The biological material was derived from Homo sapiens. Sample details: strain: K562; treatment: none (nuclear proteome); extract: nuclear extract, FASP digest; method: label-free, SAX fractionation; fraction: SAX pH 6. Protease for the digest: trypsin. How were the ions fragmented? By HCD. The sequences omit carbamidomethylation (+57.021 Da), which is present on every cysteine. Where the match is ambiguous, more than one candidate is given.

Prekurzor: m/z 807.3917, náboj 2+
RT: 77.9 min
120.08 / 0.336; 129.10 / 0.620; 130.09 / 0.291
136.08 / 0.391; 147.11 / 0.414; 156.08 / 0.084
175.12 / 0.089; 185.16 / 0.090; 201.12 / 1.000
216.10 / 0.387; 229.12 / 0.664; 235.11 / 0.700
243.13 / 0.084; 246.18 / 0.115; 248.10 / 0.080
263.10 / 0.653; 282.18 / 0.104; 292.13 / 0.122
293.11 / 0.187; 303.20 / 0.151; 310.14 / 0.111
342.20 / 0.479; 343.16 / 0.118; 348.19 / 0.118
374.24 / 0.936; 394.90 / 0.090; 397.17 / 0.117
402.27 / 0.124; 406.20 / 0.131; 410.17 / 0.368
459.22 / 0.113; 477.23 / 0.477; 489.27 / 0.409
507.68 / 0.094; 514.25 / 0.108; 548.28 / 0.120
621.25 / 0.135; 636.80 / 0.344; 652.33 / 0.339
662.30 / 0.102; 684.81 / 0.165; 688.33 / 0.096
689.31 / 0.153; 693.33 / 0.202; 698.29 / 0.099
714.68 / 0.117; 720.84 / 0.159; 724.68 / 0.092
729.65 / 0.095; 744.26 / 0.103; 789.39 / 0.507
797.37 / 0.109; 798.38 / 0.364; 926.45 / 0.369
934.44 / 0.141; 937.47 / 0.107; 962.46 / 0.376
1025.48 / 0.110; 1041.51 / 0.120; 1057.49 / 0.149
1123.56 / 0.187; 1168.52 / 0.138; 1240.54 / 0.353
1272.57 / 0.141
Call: DLLSQMHHYN(deam)AGVK (firm, 99%)
Chemical formula: C70H108N20O22S | Calculated monoisotopic mass: 1612.7668 Da | Error: +1.3 ppm | Matched intensity: 60% | Cleavages seen: 11 of 13 | Protein match: Testis-expressed protein 10 (TEX10, Q9NXF1) | Organism: Homo sapiens | Order not fixed by the main ion series: D1-L2, S4-Q5
Ion assignments: 129.10 -> y1-H2O, 130.09 -> y1-NH3, 136.08 -> Y immonium, 147.11 -> y1, 201.12 -> a2, 216.10 -> SQ internal, 229.12 -> b2, 246.18 -> y2, 303.20 -> y3, 342.20 -> b3, 343.16 -> N(deam)AGV internal, 374.24 -> y4, 489.27 -> y5, 636.80 -> y11++, 652.33 -> y6, 684.81 -> b12++, 688.33 -> b6, 693.33 -> y12++, 789.39 -> y7, 798.38 -> precursor-H2O++, 926.45 -> y8, 962.46 -> b8, 1057.49 -> y9, 1168.52 -> y10-NH3, 1240.54 -> b10, 1272.57 -> y11